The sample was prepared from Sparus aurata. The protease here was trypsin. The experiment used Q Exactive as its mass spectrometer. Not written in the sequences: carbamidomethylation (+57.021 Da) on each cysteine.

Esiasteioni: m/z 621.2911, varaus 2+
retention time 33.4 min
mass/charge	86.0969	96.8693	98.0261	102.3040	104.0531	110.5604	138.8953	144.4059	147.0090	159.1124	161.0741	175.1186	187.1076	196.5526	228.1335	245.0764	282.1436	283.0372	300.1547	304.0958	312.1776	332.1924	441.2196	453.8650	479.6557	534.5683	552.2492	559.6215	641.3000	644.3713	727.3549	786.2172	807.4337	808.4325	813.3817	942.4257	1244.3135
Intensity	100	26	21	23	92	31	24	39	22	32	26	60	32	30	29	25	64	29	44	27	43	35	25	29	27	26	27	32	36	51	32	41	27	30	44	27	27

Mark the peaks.
175.1186 -> y1 +R | 441.2196 -> y3 +HE | 641.3000 -> y5 +AE | 813.3817 -> y7 +TA | 942.4257 -> y8 +E | 300.1547 -> b3 +[+42.0106]-ASV | 552.2492 -> y4-H2O | 282.1436 -> b3-H2O

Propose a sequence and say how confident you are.
[+42.0106]-ASVETAAEHER
Probability: 98%
Looks chimeric with: MGDEYVVNGQK (2+, m/z 620.29): 304.0958 -> b3 | 332.1924 -> y3 | 644.3713 -> y6 | 807.4337 -> y7